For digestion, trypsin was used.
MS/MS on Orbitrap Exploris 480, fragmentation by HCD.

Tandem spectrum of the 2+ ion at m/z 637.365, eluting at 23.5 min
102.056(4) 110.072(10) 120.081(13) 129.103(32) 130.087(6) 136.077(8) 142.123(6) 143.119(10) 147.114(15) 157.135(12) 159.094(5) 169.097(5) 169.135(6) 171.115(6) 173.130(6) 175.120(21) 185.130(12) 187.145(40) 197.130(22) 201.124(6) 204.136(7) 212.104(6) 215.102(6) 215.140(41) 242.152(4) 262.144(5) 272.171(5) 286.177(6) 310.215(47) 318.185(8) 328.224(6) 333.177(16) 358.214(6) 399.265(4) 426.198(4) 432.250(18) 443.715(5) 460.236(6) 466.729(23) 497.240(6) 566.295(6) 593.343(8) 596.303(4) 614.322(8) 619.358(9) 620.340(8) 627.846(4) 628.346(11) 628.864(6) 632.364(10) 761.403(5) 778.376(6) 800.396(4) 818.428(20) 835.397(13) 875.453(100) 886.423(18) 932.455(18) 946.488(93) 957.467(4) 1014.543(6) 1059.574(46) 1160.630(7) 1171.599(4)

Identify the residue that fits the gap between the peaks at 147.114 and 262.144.
gap=115.030; residue=aspartate (D); residue mass=115.027

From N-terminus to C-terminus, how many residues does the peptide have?
Length: 13 residues.

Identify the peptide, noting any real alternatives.
LTLAGGETVVADK [fairly confident]

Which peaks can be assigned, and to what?
- immonium E, 102.056
- y1-18, 129.103
- y1-17, 130.087
- internal VA-28, 143.119
- y1, 147.114
- internal LA-28, 157.135
- internal VA, 171.115
- internal TV-28, 173.130
- internal LA, 185.130
- a2, 187.145
- b2-18, 197.130
- internal TV, 201.124
- b2, 215.140
- internal LAG, 242.152
- y2, 262.144
- internal TLA, 286.177
- b3-18, 310.215
- b3, 328.224
- y3, 333.177
- b4, 399.265
- y4, 432.250
- precursor-18^2, 628.346
- y6, 632.364
- y7, 761.403
- y8, 818.428
- y9, 875.453
- y10, 946.488
- y11, 1059.574
- y12, 1160.630
Likely also present: VDEPGPDDLYR, 2+, precursor 638.30. Ions: y1 175.120, b2 215.102, y4 566.295, y6 778.376, y7 835.397, y8 932.455